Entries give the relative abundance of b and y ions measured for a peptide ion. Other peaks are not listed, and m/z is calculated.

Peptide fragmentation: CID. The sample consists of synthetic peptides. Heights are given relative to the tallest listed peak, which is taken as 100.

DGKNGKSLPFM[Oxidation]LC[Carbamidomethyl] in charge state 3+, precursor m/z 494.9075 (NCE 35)
151.079 1 b3^2+
173.056 1 b2
179.048 22 y1
208.100 1 b4^2+
236.611 1 b5^2+
292.133 25 y2
300.659 2 b6^2+
301.151 2 b3
344.175 1 b7^2+
415.194 2 b4
439.168 4 y3
449.243 4 b9^2+
472.215 3 b5
506.254 1 y8^2+
534.764 1 y9^2+
586.236 5 y4
596.295 54 b11^2+
600.310 5 b6
652.837 100 b12^2+
655.833 1 y11^2+
683.289 32 y5
684.344 13 y12^2+
687.342 1 b7
796.373 1 y6
800.426 1 b8
883.405 1 y7
897.479 1 b9
1011.500 1 y8
1044.547 1 b10
1068.522 1 y9
1191.583 1 b11

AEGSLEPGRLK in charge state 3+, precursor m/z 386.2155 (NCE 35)
147.113 1 y1
201.087 11 b2
237.163 1 y4^2+
258.108 1 b3
260.197 1 y2
285.690 6 y5^2+
345.140 1 b4
350.211 1 y6^2+
406.753 2 y7^2+
416.298 1 y3
450.269 2 y8^2+
458.225 1 b5
478.780 100 y9^2+
505.767 1 b10^2+
543.301 7 y10^2+
570.372 3 y5
587.267 1 b6
699.415 1 y6
812.499 1 y7

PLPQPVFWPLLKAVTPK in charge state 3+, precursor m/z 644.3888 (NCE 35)
211.144 9 b2
222.644 1 y4^2+
244.166 1 y2
258.163 1 y5^2+
308.197 1 b3
322.211 1 y6^2+
345.213 1 y3
378.753 1 y7^2+
435.295 1 y8^2+
436.255 4 b4
444.282 1 y4
483.821 3 y9^2+
515.319 2 y5
533.308 1 b5
576.861 4 y10^2+
632.377 2 b6
699.929 1 y12^2+
708.924 1 b12^2+
748.455 100 y13^2+
756.498 2 y7
779.445 3 b7
793.977 1 b14^2+
812.485 4 y14^2+
844.500 1 b15^2+
869.582 1 y8
893.027 1 b16^2+
917.553 4 y16^2+
965.524 2 b8
966.635 4 y9
1152.714 1 y10
1175.661 1 b10
1299.782 1 y11
1495.904 1 y13

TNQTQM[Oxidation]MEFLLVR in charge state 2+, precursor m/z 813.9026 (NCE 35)
274.187 26 y2
344.156 15 b3
387.271 50 y3
388.737 9 y6^2+
445.204 18 b4
454.257 9 y7^2+
500.355 52 y4
527.775 8 y8^2+
573.263 16 b5
642.328 14 y10^2+
647.424 66 y5
706.357 93 y11^2+
720.298 18 b6
763.379 30 y12^2+
776.466 100 y6
851.339 11 b7
907.507 50 y7
980.381 19 b8
1054.542 65 y8
1127.450 15 b9
1182.601 61 y9
1240.534 26 b10
1283.649 67 y10
1353.618 22 b11
1411.707 9 y11
1452.686 27 b12

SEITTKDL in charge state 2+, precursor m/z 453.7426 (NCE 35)
132.102 2 y1
217.082 66 b2
247.129 19 y2
289.163 1 y5^2+
330.166 25 b3
345.705 12 y6^2+
375.224 6 y3
388.195 13 b7^2+
410.227 2 y7^2+
431.214 25 b4
476.271 18 y4
532.261 7 b5
577.319 79 y5
660.356 16 b6
690.403 100 y6
775.383 25 b7
819.446 1 y7

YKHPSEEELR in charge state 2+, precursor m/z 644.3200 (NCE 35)
288.203 11 y2
292.166 19 b2
417.246 4 y3
429.224 13 b3
430.211 9 y7^2+
498.741 71 y8^2+
546.288 4 y4
562.788 3 y9^2+
613.309 3 b5
675.331 3 y5
742.352 1 b6
762.363 10 y6
859.416 100 y7
871.394 1 b7
996.474 43 y8
1000.437 7 b8
1113.521 2 b9

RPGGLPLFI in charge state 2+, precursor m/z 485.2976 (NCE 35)
254.161 1 b2
279.170 17 y2
289.674 1 b6^2+
311.183 1 b3
346.216 2 b7^2+
368.204 1 b4
392.254 1 y3
419.750 100 b8^2+
481.288 1 b5
489.307 1 y4
578.341 1 b6
602.391 1 y5
659.413 1 y6
691.425 29 b7
716.434 1 y7
813.487 1 y8
838.493 23 b8

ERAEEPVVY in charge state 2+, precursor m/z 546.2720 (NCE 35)
182.081 16 y1
281.150 19 y2
286.151 1 b2
356.667 1 b6^2+
357.188 1 b3
380.218 1 y3
406.201 3 b7^2+
455.735 100 b8^2+
477.271 9 y4
486.231 2 b4
606.313 1 y5
615.273 10 b5
712.326 1 b6
735.356 1 y6
806.393 1 y7
811.394 39 b7
910.463 53 b8